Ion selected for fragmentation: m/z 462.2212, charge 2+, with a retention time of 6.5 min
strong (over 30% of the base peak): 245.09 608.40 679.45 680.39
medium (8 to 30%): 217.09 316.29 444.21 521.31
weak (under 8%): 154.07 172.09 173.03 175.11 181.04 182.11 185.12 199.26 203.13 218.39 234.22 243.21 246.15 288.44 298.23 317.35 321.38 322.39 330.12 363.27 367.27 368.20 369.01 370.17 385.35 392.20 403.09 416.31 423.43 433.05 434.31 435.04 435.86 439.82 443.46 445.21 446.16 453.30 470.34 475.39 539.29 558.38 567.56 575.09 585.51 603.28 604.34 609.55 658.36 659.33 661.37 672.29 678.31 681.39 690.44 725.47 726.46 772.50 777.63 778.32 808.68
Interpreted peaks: 321.38 = y3 +SSK, 434.31 = y4 +I, 521.31 = y5 +S, 608.40 = y6 +S, 679.45 = y7 +A, 245.09 = b2 +DE, 316.29 = b3 +A, 403.09 = b4 +S, 603.28 = b6 +SI, 690.44 = b7 +S, 661.37 = y7-18, 672.29 = b7-18, 217.09 = a2 or y2-17, 453.30 = precursor-18^2, 609.55 = y6+i, 680.39 = y7+i
Putative peptide: DEASSISSK [confident, 99%]
Chemical formula: C36H62N10O18 | Theoretical neutral mass: 922.4244 Da | Intensity explained: 74% | Bonds covered: 6 of 8 | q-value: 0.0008 | Neutral mass: 922.428 Da

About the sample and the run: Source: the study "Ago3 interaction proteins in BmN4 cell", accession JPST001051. The sample under study is from Bombyx mori. The study looks for proteins that co-immunoprecipitate with the PIWI protein Ago3 in silkworm BmN4 cells, to find a Vasa-like helicase acting in piRNA ping-pong amplification. Lysates prepared with or without 1 mM EDTA were immunoprecipitated with anti-Ago3 antibody and the bound proteins were identified by mass spectrometry. Experimental condition: strain: BmN4; material: cell lysate; extract: anti-Ago3 immunoprecipitate. The protease used was trypsin. Setup: LTQ Orbitrap Velos, CID. MS2 resolution: low (0.5 m/z tolerance).